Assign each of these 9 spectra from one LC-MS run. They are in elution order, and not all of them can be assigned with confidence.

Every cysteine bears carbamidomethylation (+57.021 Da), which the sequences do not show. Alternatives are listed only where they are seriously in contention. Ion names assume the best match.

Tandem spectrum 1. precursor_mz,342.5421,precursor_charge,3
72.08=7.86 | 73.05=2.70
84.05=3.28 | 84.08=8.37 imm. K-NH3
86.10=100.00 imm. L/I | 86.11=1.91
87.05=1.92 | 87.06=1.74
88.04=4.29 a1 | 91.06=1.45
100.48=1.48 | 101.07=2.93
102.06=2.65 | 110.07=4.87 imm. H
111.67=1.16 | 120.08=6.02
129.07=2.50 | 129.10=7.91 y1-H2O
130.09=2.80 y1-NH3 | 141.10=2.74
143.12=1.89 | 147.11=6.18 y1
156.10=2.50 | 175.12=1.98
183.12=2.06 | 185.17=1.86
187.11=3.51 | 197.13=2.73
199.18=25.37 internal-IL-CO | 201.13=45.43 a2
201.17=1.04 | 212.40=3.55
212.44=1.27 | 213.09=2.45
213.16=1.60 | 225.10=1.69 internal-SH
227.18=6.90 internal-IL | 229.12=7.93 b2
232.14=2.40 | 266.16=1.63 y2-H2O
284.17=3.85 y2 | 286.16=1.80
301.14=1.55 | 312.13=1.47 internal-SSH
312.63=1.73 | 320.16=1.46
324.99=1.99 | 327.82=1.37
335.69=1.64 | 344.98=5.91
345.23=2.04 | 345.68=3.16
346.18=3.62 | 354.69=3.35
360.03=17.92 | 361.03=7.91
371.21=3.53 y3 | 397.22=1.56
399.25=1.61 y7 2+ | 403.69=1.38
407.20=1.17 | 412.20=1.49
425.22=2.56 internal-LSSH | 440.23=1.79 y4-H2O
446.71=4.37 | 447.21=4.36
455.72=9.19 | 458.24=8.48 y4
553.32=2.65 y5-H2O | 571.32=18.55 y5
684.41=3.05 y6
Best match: DILILSSHK (99%)
Mass error: +12.4 ppm; Bonds covered: 7 of 8; Source protein: Zinc finger protein 638 (ZNF638, Q14966); Organism: Homo sapiens; Neutral mass: 1024.604 Da

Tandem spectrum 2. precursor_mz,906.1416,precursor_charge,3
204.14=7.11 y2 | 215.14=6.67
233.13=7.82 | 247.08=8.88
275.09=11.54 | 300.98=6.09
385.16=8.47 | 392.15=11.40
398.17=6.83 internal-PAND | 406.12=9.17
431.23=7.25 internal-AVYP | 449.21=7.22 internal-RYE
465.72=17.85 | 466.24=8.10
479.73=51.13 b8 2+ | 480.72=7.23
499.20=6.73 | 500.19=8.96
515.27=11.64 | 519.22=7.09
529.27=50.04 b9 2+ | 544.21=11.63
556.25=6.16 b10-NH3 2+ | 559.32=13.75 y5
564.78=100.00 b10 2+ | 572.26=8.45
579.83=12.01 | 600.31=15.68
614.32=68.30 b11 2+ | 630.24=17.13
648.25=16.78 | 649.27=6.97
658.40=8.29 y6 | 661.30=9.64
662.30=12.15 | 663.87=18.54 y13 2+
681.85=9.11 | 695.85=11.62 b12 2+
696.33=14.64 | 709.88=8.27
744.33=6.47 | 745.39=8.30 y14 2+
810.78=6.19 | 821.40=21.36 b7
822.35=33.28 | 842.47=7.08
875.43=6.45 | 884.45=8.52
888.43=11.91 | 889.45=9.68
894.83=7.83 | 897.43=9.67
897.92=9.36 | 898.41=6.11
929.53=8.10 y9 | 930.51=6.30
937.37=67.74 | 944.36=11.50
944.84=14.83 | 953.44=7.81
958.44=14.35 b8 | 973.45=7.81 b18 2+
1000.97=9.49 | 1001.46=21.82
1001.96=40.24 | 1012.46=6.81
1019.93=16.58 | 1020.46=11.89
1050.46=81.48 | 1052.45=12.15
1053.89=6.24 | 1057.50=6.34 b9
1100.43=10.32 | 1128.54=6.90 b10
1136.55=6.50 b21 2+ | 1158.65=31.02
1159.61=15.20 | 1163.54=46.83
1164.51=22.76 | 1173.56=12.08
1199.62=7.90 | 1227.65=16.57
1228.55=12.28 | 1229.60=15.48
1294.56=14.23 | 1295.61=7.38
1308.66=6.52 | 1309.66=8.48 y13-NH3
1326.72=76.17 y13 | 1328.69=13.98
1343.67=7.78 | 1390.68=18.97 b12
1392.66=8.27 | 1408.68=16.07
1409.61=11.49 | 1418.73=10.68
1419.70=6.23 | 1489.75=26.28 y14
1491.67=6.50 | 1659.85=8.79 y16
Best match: IRYESGDHVAVYPANDSALVNQLGK (90%)
Mass error: +15.2 ppm; Bonds covered: 12 of 24; Source protein: NADPH--cytochrome P450 reductase (POR, P16435); Organism: Homo sapiens; Neutral mass: 2715.403 Da

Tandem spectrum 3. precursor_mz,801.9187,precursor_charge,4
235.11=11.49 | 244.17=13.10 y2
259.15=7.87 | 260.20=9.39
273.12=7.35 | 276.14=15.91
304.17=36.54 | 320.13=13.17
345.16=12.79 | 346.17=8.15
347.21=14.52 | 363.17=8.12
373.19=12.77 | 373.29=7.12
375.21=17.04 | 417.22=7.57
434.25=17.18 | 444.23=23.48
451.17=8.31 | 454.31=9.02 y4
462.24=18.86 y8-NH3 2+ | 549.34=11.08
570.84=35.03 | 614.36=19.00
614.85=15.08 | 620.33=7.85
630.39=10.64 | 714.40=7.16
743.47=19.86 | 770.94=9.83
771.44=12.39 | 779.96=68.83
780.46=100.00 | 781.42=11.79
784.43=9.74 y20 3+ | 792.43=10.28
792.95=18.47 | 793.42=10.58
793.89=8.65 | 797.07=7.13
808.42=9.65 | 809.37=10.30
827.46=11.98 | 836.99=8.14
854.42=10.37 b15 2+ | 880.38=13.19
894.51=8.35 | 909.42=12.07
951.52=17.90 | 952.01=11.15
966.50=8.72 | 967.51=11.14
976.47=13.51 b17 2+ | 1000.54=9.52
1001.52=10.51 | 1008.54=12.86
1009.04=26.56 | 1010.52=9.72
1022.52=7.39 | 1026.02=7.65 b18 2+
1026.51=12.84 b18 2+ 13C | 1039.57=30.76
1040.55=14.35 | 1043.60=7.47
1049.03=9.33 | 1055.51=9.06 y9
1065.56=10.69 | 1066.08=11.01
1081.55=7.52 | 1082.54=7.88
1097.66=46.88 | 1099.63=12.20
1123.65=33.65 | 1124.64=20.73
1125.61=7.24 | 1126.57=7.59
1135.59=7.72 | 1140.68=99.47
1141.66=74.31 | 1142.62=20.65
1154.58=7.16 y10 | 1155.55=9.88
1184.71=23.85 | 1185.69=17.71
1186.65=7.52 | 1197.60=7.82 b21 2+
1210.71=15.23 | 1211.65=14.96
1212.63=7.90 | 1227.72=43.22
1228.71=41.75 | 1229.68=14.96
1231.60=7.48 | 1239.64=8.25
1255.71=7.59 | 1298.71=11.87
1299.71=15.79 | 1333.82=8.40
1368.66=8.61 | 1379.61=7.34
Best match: CGHLTADVQVFPRPEPFVVDEEIDPIPK (90%)
Mass error: +15.4 ppm; Bonds covered: 8 of 27; Source protein: Integrator complex subunit 14 (INTS14, Q96SY0); Organism: Homo sapiens; Neutral mass: 3203.646 Da

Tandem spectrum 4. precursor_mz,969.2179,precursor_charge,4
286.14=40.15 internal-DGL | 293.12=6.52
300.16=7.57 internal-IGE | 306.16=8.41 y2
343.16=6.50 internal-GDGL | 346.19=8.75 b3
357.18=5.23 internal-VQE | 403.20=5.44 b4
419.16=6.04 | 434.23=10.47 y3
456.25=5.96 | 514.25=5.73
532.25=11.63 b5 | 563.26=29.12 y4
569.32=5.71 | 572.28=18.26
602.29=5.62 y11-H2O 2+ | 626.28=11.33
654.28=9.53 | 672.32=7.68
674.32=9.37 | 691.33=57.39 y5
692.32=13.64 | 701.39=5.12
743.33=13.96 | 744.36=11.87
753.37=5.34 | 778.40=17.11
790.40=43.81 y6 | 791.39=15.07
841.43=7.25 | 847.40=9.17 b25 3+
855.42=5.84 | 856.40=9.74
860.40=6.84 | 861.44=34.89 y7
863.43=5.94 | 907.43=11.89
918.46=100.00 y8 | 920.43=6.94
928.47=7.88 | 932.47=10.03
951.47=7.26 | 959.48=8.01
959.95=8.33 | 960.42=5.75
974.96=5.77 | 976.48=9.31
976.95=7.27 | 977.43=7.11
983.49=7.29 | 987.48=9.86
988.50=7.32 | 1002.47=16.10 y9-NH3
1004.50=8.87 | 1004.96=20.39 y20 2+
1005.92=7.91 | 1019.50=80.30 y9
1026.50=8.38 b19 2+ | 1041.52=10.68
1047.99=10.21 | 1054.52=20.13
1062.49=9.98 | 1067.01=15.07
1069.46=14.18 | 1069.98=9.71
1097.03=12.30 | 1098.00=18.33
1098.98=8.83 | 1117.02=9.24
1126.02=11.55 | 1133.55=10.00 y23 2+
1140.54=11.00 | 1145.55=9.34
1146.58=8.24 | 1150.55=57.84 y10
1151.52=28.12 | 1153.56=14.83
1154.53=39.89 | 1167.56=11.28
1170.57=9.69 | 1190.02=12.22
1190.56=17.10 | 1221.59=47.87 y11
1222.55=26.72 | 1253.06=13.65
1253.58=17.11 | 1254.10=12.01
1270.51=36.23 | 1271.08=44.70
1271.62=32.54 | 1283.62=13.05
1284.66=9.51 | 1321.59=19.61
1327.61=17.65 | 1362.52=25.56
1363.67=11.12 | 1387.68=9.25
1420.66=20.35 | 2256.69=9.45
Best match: TMIGEPMNFVHLTHIGSGEMGAGDGLAMTGAVQEQMR (90%)
Mass error: +16.7 ppm; Bonds covered: 17 of 36; Source protein: CDC42 small effector protein 1 (CDC42SE1, Q9NRR8); Organism: Homo sapiens; Neutral mass: 3872.842 Da

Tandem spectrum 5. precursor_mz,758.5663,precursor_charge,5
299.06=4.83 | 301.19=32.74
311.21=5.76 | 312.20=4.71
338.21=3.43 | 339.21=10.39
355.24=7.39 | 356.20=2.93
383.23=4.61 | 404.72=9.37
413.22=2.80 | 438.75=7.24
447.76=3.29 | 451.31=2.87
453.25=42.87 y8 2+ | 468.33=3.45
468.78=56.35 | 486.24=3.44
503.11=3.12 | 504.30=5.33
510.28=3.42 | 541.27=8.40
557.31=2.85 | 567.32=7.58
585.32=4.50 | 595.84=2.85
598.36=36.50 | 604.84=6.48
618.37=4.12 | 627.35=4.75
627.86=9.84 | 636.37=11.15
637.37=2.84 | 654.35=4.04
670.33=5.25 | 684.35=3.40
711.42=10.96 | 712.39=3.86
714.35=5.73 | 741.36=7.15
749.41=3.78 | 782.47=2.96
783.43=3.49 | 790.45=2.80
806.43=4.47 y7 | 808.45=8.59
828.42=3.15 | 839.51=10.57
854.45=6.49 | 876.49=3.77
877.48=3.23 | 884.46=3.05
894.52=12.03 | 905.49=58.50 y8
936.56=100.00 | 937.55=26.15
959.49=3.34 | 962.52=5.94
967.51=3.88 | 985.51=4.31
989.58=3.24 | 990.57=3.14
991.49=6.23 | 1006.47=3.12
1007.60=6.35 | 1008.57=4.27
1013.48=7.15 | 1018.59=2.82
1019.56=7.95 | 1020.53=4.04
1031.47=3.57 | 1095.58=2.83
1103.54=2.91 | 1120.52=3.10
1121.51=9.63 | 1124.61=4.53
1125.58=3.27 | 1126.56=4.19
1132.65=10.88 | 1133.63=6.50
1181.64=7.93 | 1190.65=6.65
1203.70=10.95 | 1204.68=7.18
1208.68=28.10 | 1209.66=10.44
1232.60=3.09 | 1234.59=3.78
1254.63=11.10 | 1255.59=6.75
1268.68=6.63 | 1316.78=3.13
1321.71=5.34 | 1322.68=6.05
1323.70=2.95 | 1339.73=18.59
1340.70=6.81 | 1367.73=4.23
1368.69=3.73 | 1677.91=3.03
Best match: CFICNSQDPYHETLNPDSHLIENVVTTFAPNR (60%); else none of these (40%)
Neutral mass: 3787.795 Da

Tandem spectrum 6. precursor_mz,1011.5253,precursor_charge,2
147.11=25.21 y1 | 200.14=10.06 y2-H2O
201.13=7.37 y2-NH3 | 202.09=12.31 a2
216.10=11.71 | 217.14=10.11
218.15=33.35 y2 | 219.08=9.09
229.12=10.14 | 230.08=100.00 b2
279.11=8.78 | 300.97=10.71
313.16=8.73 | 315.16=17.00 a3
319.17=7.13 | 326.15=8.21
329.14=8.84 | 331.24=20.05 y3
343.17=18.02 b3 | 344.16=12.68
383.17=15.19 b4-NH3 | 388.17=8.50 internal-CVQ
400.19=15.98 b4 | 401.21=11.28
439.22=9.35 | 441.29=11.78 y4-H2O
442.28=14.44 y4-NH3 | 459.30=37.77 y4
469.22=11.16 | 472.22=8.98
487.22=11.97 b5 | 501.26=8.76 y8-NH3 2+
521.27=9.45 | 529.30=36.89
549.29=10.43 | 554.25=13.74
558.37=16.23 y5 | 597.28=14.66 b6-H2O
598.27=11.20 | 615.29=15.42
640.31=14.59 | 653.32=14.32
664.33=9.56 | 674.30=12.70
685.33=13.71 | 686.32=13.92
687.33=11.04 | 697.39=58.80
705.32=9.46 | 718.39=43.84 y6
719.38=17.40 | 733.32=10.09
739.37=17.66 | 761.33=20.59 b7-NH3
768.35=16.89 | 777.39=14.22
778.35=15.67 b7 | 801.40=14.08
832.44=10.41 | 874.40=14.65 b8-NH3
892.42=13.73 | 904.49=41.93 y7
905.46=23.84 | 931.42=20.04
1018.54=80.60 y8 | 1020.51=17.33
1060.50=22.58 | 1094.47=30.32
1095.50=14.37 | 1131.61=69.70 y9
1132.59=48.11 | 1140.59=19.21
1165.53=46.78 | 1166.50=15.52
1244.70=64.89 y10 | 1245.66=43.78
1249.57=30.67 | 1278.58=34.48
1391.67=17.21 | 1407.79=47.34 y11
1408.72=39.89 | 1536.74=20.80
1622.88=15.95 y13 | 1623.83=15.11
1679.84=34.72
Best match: DNIGSQYLLNWCVQIAK (99%)
Mass error: +15.8 ppm; Bonds covered: 15 of 16; Source protein: Epidermal growth factor receptor (EGFR, P00533); Organism: Homo sapiens; Neutral mass: 2021.036 Da

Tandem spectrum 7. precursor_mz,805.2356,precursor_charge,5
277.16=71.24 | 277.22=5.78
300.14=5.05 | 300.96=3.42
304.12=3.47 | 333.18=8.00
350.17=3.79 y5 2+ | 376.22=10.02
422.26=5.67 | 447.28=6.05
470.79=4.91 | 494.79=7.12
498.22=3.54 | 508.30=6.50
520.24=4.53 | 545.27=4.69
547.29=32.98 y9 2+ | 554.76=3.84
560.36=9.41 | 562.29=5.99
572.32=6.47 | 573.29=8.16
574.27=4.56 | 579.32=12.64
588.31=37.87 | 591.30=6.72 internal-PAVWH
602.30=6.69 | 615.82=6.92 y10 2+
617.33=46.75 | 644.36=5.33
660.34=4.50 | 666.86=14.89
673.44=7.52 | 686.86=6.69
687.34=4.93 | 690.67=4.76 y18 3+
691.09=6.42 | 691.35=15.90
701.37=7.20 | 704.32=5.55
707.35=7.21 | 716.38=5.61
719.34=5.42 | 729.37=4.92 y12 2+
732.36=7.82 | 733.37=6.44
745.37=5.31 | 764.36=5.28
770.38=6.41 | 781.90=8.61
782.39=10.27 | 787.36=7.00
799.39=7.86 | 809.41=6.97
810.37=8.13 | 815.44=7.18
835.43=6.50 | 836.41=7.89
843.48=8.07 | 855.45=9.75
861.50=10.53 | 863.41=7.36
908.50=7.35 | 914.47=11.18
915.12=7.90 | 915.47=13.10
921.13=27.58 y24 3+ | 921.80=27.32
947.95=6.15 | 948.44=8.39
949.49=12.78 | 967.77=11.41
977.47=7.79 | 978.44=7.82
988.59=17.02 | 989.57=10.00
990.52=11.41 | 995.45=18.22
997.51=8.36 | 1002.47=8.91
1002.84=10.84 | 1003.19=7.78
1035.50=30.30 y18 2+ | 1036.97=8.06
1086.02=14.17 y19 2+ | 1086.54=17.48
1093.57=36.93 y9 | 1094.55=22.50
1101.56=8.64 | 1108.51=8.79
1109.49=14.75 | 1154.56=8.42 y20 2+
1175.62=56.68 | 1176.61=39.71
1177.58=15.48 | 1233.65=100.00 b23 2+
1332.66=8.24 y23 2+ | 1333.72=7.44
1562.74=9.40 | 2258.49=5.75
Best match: GVPVLHLISTPFPAVWHTPADTEVNLHPPTVHNLCR (90%)
Mass error: +15.7 ppm; Bonds covered: 10 of 35; Source protein: Glutaminyl-peptide cyclotransferase-like protein (QPCTL, Q9NXS2); Organism: Homo sapiens; Neutral mass: 4021.142 Da

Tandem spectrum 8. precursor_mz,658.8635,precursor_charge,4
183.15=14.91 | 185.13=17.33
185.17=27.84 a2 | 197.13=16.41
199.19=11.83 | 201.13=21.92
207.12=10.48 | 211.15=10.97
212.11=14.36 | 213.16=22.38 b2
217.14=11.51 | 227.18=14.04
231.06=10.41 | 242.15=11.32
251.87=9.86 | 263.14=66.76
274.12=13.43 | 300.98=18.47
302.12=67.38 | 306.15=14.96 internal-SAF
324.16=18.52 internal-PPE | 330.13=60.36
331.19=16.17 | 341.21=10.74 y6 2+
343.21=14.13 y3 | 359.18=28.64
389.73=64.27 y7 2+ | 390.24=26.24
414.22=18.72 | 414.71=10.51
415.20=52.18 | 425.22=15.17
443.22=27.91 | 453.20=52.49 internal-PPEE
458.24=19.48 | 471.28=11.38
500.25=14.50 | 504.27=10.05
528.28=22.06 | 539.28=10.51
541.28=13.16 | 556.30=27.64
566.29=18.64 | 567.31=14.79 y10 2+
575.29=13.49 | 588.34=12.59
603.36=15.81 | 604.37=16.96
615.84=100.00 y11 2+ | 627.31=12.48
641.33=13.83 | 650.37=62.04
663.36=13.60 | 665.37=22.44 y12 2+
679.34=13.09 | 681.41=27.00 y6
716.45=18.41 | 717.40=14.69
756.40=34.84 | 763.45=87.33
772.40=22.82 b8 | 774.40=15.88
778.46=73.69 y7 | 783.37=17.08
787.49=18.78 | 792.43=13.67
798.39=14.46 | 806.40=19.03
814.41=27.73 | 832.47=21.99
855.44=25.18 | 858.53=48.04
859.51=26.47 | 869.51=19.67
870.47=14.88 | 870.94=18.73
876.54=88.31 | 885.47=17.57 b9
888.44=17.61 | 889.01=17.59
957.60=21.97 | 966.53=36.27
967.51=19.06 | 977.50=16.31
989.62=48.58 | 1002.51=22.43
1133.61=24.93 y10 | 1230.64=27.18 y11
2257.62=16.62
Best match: LVAGSTDQLLSAFVPPEEPPLQPAR (90%)
Mass error: +12.9 ppm; Bonds covered: 9 of 24; Source protein: Ribosome biogenesis protein BOP1 (BOP1, Q14137); Organism: Homo sapiens; Neutral mass: 2631.425 Da

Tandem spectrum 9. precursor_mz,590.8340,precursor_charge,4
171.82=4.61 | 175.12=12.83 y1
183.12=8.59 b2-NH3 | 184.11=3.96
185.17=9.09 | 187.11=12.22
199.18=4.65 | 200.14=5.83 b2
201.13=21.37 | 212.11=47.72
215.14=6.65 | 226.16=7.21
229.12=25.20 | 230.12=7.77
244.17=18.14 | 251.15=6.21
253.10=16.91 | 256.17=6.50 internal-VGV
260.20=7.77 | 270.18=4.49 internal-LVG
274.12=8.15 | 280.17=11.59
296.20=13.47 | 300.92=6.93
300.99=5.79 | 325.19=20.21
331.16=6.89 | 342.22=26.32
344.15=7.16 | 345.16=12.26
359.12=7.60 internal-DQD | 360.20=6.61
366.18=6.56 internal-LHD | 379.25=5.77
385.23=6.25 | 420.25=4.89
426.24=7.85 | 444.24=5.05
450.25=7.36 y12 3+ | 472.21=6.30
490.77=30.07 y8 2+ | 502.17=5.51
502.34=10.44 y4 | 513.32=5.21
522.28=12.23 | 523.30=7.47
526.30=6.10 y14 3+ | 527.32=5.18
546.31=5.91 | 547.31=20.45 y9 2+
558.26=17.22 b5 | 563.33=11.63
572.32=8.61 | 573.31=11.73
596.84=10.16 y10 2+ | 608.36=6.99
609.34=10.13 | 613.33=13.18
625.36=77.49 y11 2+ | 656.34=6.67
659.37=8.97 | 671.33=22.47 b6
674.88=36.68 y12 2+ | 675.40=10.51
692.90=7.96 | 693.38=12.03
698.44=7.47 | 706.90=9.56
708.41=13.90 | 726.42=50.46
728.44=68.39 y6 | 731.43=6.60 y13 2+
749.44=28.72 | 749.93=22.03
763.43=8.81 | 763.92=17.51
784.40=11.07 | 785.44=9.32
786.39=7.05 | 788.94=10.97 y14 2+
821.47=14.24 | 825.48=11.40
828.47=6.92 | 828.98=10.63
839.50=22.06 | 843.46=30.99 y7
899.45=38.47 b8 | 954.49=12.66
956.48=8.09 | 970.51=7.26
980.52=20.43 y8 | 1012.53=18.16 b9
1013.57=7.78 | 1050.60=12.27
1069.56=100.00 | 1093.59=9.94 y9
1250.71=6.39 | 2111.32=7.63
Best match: AKDQDILDLVGVLHDPETLLR (99%)
Mass error: +13.6 ppm; Bonds covered: 14 of 20; Source protein: Porphobilinogen deaminase (HMBS, P08397); Organism: Homo sapiens; Neutral mass: 2359.307 Da

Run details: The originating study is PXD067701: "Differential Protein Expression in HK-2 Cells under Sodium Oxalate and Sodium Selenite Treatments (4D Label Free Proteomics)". Species of origin: Homo sapiens. Sample details: strain: HK-2; material: cells. Cleavage enzyme: trypsin. These are HCD spectra acquired on Q Exactive.